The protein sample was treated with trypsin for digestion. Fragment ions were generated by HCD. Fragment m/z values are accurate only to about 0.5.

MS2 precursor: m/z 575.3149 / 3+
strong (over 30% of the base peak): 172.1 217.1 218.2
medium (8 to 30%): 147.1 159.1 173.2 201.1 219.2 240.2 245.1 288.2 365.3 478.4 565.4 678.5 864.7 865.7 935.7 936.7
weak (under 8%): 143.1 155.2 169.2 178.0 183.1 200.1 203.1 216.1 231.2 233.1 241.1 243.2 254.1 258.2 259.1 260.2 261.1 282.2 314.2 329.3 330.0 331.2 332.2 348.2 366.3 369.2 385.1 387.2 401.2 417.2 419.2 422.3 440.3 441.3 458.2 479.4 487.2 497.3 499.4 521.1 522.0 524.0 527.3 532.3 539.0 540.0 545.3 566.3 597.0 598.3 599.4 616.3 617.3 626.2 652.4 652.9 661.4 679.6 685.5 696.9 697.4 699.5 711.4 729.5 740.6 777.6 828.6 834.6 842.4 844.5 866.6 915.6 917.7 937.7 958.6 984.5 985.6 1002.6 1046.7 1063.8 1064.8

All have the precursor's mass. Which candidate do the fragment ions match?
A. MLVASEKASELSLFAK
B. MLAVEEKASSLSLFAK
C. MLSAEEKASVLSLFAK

Answer: C, MLSAEEKASVLSLFAK.

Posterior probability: 0.99
Explained peaks: 217.1 [a2], 935.7 [y9], 864.7 [y8], 147.1 [y1], 365.3 [y3], 936.7 [y9 13C], 201.1 [y2-17], 678.5 [y6], 865.7 [y8 13C], 565.4 [y5], 245.1 [b2], 478.4 [y4], 1063.8 [y10], 679.6 [y6 13C], 1064.8 [y10 13C], 332.2 [b3], 777.6 [y7], 366.3 [y3 13C]